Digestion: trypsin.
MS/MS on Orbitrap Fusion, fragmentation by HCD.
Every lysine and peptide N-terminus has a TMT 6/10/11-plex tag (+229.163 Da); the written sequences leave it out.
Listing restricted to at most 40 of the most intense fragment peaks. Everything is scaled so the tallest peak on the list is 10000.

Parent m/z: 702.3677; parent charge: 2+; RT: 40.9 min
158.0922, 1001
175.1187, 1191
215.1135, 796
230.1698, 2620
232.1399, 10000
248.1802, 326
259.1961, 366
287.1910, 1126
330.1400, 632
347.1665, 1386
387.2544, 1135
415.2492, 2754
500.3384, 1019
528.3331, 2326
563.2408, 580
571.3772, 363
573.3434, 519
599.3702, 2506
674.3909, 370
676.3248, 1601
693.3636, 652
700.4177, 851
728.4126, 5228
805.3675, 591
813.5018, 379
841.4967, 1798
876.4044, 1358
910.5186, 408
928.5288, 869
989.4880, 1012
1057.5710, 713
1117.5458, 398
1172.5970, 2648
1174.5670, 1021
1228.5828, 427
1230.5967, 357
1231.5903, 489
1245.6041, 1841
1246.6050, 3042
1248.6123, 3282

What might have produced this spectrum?
- GQLAELSEDGR 99%

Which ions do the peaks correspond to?
- 158.0922: y1-NH3
- 175.1187: y1
- 215.1135: y2-NH3
- 230.1698: intact tag
- 232.1399: y2
- 259.1961: a1
- 287.1910: b1
- 330.1400: y3-NH3
- 347.1665: y3
- 387.2544: a2
- 415.2492: b2
- 500.3384: a3
- 528.3331: b3
- 563.2408: y5
- 571.3772: a4
- 599.3702: b4
- 676.3248: y6
- 693.3636: parent-H2O++
- 700.4177: a5
- 728.4126: b5
- 805.3675: y7
- 813.5018: a6
- 841.4967: b6
- 876.4044: y8
- 910.5186: b7-H2O
- 928.5288: b7
- 989.4880: y9
- 1057.5710: b8
- 1117.5458: y10
- 1172.5970: b9

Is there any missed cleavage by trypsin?
No site was missed.

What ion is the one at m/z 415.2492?
What appears at m/z 415.2492 is b2, namely the first 2 residues (GQ), charge 1+.

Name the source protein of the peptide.
LD45836p (Vps37B, Q9VN88), residues 72 to 82.